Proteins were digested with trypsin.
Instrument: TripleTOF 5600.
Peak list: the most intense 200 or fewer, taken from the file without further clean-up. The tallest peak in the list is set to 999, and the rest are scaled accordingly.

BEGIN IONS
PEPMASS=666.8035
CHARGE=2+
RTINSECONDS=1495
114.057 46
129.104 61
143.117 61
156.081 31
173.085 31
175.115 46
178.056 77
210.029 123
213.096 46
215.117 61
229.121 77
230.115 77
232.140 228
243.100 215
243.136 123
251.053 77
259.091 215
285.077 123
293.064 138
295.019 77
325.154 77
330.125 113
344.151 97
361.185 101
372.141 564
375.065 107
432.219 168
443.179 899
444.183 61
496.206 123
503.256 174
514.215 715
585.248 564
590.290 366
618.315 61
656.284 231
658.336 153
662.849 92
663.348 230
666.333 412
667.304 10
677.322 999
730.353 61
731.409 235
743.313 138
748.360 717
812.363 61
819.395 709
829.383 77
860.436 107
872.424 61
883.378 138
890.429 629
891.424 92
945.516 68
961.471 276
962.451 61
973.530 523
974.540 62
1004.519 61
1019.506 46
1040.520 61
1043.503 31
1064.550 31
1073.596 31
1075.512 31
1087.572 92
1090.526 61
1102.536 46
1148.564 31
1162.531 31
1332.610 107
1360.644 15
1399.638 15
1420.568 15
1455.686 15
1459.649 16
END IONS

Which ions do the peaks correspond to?
b1 at 114.057; y2-NH3 at 215.117; int(AAS) at 230.115; y2 at 232.140; b2 at 243.100; int(EE) at 259.091; a3 at 344.151; y3 at 361.185; b3 at 372.141; y4 at 432.219; b4 at 443.179; b4 iso1 at 444.183; b5-H2O at 496.206; y5 at 503.256; b5 at 514.215; b6 at 585.248; y6 at 590.290; b7 at 656.284; y7 at 677.322; y8-H2O at 730.353; b8 at 743.313; y8 at 748.360; y9 at 819.395; y10-H2O at 872.424; b10-H2O at 883.378; y10 at 890.429; y11 at 961.471; y12 at 1090.526; precursor at 1332.610

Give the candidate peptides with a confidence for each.
[Acetyl]-AEEAAAASSAAEGR - 99%

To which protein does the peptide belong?
Os12g0552500 protein (Os12g0552500, A0A8J8XYA8), residues 2 to 15.